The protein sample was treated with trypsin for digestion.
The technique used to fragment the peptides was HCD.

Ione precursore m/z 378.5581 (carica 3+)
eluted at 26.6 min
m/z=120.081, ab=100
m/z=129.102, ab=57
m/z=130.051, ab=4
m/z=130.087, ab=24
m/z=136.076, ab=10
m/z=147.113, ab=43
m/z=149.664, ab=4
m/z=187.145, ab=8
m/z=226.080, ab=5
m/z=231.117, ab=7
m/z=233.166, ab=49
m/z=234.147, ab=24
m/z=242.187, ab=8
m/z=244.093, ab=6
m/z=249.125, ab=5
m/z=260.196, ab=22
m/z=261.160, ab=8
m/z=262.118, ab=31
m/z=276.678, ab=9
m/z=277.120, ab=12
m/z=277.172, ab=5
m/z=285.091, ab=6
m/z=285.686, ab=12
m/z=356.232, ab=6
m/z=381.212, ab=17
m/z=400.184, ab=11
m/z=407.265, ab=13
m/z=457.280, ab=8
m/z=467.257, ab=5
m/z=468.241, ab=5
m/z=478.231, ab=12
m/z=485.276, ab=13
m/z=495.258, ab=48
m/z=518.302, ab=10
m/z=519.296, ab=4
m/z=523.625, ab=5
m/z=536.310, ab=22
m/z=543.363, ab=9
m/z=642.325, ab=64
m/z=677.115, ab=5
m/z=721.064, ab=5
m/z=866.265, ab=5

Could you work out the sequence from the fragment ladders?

The precursor, m/z 378.5581 with charge state 3+, has neutral mass 1132.652 Da.

y ions read from the C-terminal end; the starting point is water plus a proton (19.018):
y1 147.113: +128.095 = K
y2 260.196: +113.083 = L/I
y3 407.265: +147.069 = F
y4 536.310: +129.045 = E
Going from the last y ion to the whole peptide (MH+): 597.35 = a gap that this step does not resolve

Beginning at a proton (1.007), read the b ions from the N-terminus:
b2 242.187: +241.180 = possibly K + L/I (order not shown)
b3 356.232: +114.045 = N
b4 485.276: +129.044 = E

Between the cleavages of b 485.276 and y 536.310, by the precursor mass: 113.08 = L/I

So far the sequence reads (241.180 Da)NELEFLK, with masses in place of the unread parts. Any L could be I.

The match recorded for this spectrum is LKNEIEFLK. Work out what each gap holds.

- LK: calculated 241.179, observed 241.180
The whole peptide comes to 1132.649 Da, against 1132.652 measured.

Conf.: 0.99
Explained peaks: Imm-F (120.081), y1-H2O (129.102), y1-NH3 (130.087), y1 (147.113), b2 (242.187), y2 (260.196), b3 (356.232), y6-NH3++ (381.212), y3 (407.265), a4 (457.280), b4-H2O (467.257), b4-NH3 (468.241), b4 (485.276), y4-H2O (518.302), y4 (536.310)